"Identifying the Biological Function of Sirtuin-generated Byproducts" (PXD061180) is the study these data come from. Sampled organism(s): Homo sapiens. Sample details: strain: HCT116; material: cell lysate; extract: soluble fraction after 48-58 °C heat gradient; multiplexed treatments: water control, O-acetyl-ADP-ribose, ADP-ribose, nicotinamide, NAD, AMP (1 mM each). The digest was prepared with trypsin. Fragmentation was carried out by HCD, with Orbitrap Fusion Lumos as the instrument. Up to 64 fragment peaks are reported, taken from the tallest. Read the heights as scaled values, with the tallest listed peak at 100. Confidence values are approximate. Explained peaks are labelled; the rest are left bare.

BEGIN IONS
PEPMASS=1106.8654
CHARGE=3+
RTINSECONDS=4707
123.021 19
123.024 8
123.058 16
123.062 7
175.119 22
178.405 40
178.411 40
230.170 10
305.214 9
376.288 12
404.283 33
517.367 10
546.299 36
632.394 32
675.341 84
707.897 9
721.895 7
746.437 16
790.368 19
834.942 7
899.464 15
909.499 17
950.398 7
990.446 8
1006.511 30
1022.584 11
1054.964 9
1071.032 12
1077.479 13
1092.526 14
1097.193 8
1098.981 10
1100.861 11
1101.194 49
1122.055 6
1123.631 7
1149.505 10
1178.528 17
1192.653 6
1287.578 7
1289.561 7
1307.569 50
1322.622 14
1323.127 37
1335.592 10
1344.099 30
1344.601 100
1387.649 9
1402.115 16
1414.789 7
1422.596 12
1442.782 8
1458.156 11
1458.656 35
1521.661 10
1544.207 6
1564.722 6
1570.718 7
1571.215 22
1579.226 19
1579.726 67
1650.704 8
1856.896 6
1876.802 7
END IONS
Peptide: none found